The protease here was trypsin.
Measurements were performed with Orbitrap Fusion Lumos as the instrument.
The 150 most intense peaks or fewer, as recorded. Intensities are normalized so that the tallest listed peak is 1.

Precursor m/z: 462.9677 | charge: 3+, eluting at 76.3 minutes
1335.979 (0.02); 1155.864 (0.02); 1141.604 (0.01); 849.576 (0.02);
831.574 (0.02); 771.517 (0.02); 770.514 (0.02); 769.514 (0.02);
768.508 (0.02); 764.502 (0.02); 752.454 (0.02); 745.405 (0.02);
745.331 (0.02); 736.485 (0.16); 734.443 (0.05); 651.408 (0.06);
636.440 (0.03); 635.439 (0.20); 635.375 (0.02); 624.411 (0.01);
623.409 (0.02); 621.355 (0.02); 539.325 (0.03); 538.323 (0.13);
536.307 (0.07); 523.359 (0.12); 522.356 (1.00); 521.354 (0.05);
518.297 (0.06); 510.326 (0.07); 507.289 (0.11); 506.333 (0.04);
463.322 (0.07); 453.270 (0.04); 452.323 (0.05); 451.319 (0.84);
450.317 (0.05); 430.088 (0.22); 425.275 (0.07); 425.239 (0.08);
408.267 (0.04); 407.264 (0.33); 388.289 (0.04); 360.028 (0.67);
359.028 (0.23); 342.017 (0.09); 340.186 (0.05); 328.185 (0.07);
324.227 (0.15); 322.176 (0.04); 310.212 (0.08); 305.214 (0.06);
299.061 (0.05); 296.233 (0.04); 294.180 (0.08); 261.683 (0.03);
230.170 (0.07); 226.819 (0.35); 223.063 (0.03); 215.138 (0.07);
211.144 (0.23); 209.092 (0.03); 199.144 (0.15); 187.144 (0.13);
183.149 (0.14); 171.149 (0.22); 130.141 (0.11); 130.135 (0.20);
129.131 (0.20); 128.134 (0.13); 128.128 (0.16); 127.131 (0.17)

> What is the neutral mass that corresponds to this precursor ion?
1385.881 Da, calculated as (m/z − 1.00728) × 3.

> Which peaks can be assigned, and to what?
451.319 → y1
522.356 → y2
261.683 → y2++
635.439 → y3
736.485 → y4
849.576 → y5
199.144 → b2
328.185 → b3
425.239 → b4
538.323 → b5
651.408 → b6
752.454 → b7
521.354 → y7-H2O++
734.443 → b7-H2O
171.149 → a2
510.326 → a5
623.409 → a6
183.149 → int. PL-CO
187.144 → int. IT-CO
211.144 → int. PL
215.138 → int. IT
322.176 → int. EPL-H2O
324.227 → int. PLI
340.186 → int. EPL
425.275 → int. PLIT
453.270 → int. EPLI
305.214 → whole tag
127.131 → reporter ion
128.128 → reporter ion
128.134 → reporter ion
129.131 → reporter ion
130.135 → reporter ion
130.141 → reporter ion
452.323 → y1 M+1
523.359 → y2 M+1
539.325 → b5 M+1
624.411 → a6 M+1
636.440 → y3 M+1

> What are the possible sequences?
VVEPLITLAK[TMTpro]
Certainty: very strong, 99%

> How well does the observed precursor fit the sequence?
We calculate m/z 462.9679, so the error is -0.4 ppm.